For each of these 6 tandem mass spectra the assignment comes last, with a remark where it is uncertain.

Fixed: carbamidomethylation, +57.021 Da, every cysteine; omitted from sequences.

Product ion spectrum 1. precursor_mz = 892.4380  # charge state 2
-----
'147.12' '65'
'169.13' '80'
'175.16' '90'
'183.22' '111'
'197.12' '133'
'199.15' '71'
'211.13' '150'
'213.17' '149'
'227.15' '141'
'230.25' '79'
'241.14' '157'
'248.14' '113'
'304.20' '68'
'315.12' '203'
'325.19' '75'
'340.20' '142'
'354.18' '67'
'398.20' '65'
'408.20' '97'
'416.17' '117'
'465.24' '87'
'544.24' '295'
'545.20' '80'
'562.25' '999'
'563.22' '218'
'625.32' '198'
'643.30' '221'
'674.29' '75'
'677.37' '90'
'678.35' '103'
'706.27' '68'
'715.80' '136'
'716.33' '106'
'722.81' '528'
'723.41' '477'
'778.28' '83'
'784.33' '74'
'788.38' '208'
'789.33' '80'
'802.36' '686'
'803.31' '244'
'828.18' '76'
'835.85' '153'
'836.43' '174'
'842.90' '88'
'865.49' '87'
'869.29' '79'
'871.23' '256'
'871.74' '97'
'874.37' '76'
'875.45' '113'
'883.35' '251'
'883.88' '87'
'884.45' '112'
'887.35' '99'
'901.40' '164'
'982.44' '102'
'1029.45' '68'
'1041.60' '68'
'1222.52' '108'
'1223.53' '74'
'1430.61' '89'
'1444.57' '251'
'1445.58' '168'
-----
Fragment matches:
  147.12 y1 +K
  248.14 y2 +T
  408.20 y3 +C
  465.24 y4 +G
  562.25 y5 +P
  802.36 y7 +PE[+14.0157]
  901.40 y8 +V
  1029.45 y9 +K
  674.29 y12^2 +GCT
  1444.57 y13 +P
  722.81 y13^2
  842.90 y15^2 +PE[+14.0157]
  197.12 b2 +VP
  340.20 b3 +E[+14.0157]
  982.44 b9
  1222.52 b11 +PE[+14.0157]
  230.25 y2-H2O
  544.24 y5-H2O
  784.33 y7-H2O
  865.49 b8-H2O
  169.13 a2
  563.22 y5 13C
  803.31 y7 13C
  1223.53 b11 13C
  1445.58 y13 13C
Suggested sequence: VPE[+14.0157]PGCTKVPE[+14.0157]PGCTK (0.85)

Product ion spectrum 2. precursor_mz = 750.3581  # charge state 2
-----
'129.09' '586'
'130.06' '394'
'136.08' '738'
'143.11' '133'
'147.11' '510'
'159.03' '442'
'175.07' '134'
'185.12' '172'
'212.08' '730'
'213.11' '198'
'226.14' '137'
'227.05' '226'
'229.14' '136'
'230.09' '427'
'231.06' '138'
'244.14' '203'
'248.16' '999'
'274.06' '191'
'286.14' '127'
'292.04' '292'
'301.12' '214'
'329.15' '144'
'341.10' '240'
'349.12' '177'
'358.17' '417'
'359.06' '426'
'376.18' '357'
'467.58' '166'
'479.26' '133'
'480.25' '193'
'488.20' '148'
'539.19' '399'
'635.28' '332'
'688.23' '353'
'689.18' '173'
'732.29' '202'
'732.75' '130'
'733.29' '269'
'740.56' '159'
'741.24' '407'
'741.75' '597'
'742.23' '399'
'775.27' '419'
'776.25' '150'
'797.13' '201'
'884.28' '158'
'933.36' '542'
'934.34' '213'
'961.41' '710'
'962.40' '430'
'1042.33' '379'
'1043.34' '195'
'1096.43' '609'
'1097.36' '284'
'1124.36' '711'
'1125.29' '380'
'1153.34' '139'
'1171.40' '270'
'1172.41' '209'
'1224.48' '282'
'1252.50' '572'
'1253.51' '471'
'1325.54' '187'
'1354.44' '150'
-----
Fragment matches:
  147.11 y1 +K
  248.16 y2 +T
  376.18 y3 +Q
  539.19 y4 +Y
  244.14 b2 +SR
  488.20 b4 +TE[+14.0157]
  688.23 b6 +AE
  775.27 b7 +S
  961.41 b8 +W
  1124.36 b9 +Y
  1252.50 b10 +Q
  129.09 y1-H2O
  226.14 b2-H2O
  227.05 b2-NH3
  1224.48 a10
  1325.54 a11
  741.24 p-H2O^2
  136.08 Imm-Y
  159.03 Imm-W
  689.18 b6 13C
  776.25 b7 13C
  962.40 b8 13C
  1125.29 b9 13C
  1253.51 b10 13C
Suggested sequence: SRTE[+14.0157]AESWYQTK (0.85) / SRTEAE[+14.0157]SWYQTK (0.05)

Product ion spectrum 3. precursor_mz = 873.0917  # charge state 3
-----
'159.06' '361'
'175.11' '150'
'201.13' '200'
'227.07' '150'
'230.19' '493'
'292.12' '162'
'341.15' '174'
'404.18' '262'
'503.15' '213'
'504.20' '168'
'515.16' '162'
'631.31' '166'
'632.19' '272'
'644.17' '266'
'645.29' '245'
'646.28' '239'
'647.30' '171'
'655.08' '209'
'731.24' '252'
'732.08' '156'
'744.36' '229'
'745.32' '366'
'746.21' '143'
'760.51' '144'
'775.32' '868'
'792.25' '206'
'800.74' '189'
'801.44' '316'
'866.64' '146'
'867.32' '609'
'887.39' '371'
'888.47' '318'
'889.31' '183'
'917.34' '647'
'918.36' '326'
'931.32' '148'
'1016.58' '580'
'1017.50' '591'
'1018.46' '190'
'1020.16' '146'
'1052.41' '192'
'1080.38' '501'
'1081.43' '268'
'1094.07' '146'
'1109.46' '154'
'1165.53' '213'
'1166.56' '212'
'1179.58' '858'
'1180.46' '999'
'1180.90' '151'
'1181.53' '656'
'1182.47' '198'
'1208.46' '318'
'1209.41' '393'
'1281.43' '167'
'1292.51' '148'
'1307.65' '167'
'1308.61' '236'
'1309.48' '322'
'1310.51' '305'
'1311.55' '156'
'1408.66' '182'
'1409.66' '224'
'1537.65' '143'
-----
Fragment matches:
  175.11 y1 +R
  404.18 y4 +TAG
  645.29 y6 +QI
  887.39 y8 +EL
  1016.58 y9 +E
  1179.58 y10 +Y
  1307.65 y11 +K
  1408.66 y12 +T
  515.16 b5
  644.17 b6 +E
  731.24 b7 +S
  917.34 b8 +W
  1080.38 b9 +Y
  1208.46 b10 +Q
  1309.48 b11 +T
  655.08 b11^2
  800.74 b13^2 +KY
  227.07 b2-NH3
  1292.51 b11-NH3
  1052.41 a9
  1180.46 a10
  866.64 p-H2O^3
  159.06 Imm-W
  732.08 b7 13C
  918.36 b8 13C
  1081.43 b9 13C
  1310.51 b11 13C
Suggested sequence: SRAEAESWYQTKYEELQITAGR isolated at M+1 (0.70) / SRAEAESWYQ[+0.9840]TKYEELQITAGR (0.15)

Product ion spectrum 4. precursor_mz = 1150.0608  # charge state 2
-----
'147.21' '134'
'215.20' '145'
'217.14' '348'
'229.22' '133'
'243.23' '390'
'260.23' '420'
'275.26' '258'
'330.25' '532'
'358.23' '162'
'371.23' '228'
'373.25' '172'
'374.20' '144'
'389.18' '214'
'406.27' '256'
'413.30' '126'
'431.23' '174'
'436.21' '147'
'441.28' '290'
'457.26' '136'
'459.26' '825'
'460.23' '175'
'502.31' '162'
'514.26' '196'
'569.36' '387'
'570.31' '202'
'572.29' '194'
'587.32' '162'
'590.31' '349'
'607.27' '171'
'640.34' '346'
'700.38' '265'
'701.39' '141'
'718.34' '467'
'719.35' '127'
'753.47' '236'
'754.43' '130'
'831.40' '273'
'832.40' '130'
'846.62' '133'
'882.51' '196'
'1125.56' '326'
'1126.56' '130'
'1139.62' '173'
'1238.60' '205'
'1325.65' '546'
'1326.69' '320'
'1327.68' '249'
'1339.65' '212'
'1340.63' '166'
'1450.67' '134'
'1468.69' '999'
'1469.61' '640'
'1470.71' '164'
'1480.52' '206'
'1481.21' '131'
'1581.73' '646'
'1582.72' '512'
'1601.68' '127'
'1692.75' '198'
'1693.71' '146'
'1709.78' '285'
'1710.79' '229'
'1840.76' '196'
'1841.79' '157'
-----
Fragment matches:
  147.21 y1 +K
  275.26 y2 +K
  406.27 y3 +M
  569.36 y4 +Y
  640.34 y5 +A
  753.47 y6 +L
  882.51 y7 +E
  1125.56 y9 +NE
  1238.60 y10 +L
  1325.65 y11 +S
  1468.69 y12 +E[+14.0157]
  1581.73 y13 +I
  1709.78 y14 +Q
  217.14 b2 +TD
  330.25 b3 +L
  459.26 b4 +E
  590.31 b5 +M
  718.34 b6 +Q
  831.40 b7 +I
  389.18 y3-NH3
  1450.67 y12-H2O
  846.62 y14-H2O^2
  441.28 b4-H2O
  572.29 b5-H2O
  700.38 b6-H2O
  431.23 a4
  460.23 b4 13C
  719.35 b6 13C
  754.43 y6 13C
  832.40 b7 13C
  1126.56 y9 13C
  1326.69 y11 13C
  1469.61 y12 13C
  1582.72 y13 13C
  1710.79 y14 13C
Suggested sequence: TDLEMQIE[+14.0157]SLNEELAYMKK (0.75) / TDLEMQIESLNE[+14.0157]ELAYMKK (0.10)

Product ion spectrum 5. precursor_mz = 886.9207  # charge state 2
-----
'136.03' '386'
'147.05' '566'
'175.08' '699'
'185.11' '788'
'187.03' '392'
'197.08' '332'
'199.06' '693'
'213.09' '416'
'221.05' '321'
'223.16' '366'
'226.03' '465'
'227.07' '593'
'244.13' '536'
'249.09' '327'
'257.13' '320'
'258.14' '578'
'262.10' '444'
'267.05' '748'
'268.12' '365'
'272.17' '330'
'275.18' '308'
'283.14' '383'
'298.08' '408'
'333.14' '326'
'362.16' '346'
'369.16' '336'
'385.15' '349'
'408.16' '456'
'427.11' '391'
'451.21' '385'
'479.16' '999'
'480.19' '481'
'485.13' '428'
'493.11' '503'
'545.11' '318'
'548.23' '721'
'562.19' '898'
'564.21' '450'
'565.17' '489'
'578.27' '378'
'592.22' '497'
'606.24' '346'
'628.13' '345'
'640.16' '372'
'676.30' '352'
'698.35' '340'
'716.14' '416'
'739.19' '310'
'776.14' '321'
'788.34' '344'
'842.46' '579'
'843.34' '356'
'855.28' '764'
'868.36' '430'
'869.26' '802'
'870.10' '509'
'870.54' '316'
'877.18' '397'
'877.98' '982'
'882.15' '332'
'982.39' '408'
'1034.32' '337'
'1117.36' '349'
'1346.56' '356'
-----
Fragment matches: none
Suggested sequence: no confident match

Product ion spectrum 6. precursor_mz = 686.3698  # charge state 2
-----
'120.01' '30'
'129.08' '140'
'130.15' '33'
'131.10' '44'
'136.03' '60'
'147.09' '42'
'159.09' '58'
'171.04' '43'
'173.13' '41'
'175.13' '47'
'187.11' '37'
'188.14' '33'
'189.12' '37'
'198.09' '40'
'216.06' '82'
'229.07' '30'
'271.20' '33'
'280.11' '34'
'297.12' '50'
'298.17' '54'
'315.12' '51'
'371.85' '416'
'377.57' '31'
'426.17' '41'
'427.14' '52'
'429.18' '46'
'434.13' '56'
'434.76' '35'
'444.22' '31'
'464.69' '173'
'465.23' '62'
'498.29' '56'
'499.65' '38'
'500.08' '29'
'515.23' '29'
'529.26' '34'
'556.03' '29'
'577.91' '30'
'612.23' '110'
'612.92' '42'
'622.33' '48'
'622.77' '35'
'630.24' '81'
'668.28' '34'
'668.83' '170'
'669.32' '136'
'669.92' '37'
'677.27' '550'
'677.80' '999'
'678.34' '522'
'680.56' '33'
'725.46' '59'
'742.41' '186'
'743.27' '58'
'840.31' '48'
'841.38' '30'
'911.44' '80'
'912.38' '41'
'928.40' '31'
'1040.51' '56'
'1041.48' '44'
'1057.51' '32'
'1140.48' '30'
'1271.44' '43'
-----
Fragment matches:
  175.13 y1 +R
  742.41 y6
  371.85 y6^2
  928.40 y8 +AD
  464.69 y8^2
  1057.51 y9 +E
  529.26 y9^2
  622.33 y11^2 +SV
  216.06 b2 +QS
  315.12 b3 +V
  444.22 b4 +E
  630.24 b6 +AD
  743.27 b7 +I
  911.44 y8-NH3
  1040.51 y9-NH3
  198.09 b2-H2O
  297.12 b3-H2O
  298.17 b3-NH3
  426.17 b4-H2O
  427.14 b4-NH3
  612.23 b6-H2O
  840.31 b8-NH3
  677.80 p-H2O^2
  841.38 b8-NH3 13C
  912.38 y8-NH3 13C
  1041.48 y9-NH3 13C
Suggested sequence: QSVEADINGLR[+14.0157]R (0.75) / QSVEADINGLRR[+14.0157] (0.15)

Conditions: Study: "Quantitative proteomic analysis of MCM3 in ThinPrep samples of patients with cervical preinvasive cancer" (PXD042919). The sample under study is from Homo sapiens. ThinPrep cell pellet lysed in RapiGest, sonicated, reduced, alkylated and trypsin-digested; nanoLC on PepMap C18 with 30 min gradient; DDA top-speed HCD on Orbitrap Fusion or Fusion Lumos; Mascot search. For digestion, trypsin was used. Fragment masses are of low resolution, good to about 0.5 m/z.